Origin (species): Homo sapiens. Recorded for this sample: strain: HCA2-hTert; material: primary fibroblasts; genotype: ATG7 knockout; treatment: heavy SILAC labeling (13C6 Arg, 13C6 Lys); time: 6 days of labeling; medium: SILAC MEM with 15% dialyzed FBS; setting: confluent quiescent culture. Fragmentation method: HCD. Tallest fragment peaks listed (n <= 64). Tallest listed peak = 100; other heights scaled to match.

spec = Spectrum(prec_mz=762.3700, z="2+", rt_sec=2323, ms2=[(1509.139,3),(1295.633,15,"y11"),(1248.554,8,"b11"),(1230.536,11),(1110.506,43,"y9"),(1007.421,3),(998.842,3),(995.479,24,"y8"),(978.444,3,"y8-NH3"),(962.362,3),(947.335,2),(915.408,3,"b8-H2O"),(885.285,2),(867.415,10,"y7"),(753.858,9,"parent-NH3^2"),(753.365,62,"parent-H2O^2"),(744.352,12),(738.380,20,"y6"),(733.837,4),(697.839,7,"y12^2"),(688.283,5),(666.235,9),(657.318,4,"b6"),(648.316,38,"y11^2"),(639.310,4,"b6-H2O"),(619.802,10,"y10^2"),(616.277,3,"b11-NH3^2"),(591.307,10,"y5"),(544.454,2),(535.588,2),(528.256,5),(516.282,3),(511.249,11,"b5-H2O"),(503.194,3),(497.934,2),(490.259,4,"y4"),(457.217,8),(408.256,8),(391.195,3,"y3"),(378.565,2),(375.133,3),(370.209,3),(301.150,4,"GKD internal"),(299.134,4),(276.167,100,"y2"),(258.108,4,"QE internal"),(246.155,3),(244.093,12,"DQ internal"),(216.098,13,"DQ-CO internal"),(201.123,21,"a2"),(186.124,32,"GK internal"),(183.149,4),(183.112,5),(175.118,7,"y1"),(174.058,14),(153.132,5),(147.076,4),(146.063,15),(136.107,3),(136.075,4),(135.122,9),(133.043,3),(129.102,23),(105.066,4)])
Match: EVGKDQEFTVDTR, very high
Backbone bonds with an ion: 12 of 12; Protein: Filamin-B (FLNB, O75369); Measured neutral mass: 1522.725 Da; Residues the ladder does not order: none